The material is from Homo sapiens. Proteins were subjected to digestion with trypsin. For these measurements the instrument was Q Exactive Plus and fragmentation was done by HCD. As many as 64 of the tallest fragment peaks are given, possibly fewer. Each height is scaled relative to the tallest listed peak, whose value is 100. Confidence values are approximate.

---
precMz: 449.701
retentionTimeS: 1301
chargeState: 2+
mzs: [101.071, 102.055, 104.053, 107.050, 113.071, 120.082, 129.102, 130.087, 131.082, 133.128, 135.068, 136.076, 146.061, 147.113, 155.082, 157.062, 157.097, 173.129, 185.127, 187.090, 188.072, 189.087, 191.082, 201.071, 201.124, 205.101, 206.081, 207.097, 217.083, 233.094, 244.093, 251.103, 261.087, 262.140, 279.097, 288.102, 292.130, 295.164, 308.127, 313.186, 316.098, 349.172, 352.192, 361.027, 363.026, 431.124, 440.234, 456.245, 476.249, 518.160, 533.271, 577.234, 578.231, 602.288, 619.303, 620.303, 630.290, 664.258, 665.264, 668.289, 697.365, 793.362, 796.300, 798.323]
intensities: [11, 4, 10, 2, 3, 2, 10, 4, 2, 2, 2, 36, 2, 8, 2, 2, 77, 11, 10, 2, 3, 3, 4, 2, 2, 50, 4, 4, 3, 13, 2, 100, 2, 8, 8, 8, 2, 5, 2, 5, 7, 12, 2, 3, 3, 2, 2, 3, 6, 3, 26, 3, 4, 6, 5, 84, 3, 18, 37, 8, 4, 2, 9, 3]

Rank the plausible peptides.
DYSGYQR(+10)
Posterior probability: 0.99

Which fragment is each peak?
101.071 → immonium Q
136.076 → immonium Y
185.127 → y_1
251.103 → a_2
261.087 → b_2-H2O
279.097 → b_2
292.130 → int YQ
308.127 → int YSG
313.186 → y_2
476.249 → y_3
533.271 → y_4
602.288 → y_5-H2O
620.303 → y_5

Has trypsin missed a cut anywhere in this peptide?
None.

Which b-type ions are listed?
b2.

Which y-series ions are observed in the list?
y1, y2, y3, y4 and y5.